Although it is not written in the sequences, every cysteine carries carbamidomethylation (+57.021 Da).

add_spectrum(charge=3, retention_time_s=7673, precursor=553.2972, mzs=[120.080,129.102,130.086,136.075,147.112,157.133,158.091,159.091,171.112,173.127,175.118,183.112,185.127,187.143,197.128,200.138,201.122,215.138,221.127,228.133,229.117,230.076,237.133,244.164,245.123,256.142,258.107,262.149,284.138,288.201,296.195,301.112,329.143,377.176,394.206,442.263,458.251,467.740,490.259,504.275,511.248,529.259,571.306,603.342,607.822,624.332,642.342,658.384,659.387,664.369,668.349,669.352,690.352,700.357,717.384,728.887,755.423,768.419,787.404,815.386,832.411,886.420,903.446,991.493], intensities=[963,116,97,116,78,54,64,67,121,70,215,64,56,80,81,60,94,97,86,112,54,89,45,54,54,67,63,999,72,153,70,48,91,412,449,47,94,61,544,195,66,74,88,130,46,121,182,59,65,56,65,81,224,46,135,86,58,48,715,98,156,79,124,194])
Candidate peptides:
  ITVQEALADNLIDSR (99%)
Modified residues: none | Theoretical neutral mass: 1656.8683 Da | Cleavages seen: 12 of 14 | Observed mass: 1656.870 Da
Annotated peaks: internal AL-CO at 157.133, y1-NH3 at 158.091, internal TV-CO at 173.127, y1 at 175.118, internal TV-H2O at 183.112, internal AL at 185.127, a2 at 187.143, b2-H2O at 197.128, internal VQ-CO at 200.138, internal TV at 201.122, b2 at 215.138, internal VQ at 228.133, internal ID at 229.117, internal DN at 230.076, y2-NH3 at 245.123, internal QE at 258.107, y2 at 262.149, b3-H2O at 296.195, internal ADN at 301.112, internal QEA at 329.143, y3 at 377.176, b4 at 442.263, y4 at 490.259, b5 at 571.306, y5 at 603.342, b6-H2O at 624.332, b6 at 642.342, y6-NH3 at 700.357, y6 at 717.384, b7 at 755.423, y7-NH3 at 815.386, y7 at 832.411, y8-NH3 at 886.420, y8 at 903.446

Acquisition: Taxon: Sparus aurata. Digestion of the proteins employed trypsin. MS/MS acquired on Q Exactive.